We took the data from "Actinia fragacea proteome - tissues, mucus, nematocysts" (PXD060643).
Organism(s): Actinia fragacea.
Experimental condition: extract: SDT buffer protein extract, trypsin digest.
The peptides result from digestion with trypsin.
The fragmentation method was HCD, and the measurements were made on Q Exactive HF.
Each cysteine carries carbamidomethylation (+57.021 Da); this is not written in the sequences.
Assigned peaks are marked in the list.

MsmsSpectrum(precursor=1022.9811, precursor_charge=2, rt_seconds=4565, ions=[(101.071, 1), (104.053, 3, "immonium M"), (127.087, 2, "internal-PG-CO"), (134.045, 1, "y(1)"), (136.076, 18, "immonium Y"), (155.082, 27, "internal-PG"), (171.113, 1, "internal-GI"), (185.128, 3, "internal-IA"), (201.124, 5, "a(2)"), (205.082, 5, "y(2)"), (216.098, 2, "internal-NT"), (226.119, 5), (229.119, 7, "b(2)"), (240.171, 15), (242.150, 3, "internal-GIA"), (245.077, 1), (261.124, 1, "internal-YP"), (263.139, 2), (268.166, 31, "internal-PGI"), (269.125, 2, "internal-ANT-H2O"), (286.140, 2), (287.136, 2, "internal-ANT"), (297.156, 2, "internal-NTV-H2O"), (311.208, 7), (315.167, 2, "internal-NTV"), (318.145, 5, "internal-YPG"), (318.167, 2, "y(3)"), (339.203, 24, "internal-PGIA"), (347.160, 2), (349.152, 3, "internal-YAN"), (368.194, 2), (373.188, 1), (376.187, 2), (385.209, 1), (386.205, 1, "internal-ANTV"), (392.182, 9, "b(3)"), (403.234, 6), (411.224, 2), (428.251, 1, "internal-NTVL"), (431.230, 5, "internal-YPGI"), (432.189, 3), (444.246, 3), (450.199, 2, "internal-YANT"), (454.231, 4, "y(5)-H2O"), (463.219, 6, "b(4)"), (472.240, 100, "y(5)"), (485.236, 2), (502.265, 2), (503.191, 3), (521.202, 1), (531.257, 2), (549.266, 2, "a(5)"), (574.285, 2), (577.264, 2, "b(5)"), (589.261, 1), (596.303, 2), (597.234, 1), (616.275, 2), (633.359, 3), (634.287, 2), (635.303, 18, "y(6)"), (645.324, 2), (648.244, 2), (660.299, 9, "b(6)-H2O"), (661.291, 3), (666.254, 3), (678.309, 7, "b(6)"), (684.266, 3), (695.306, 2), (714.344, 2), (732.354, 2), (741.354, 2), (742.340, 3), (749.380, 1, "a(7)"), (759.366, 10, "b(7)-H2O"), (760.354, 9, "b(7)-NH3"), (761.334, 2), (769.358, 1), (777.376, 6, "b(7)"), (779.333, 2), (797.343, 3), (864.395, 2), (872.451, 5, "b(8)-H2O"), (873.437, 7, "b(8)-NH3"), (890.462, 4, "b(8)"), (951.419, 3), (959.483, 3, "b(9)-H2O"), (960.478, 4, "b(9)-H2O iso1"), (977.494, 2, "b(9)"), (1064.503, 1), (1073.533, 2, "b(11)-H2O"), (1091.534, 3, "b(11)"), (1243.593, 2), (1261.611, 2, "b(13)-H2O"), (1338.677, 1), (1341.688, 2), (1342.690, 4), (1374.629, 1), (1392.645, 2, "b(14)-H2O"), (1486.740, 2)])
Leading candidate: DLYANTVLSGGSTMYPGIAD (near certain)
Mods: none
Monoisotopic mass: 2043.9459 Da
Bonds covered: 14 of 19
Specificity: one end was not made by the enzyme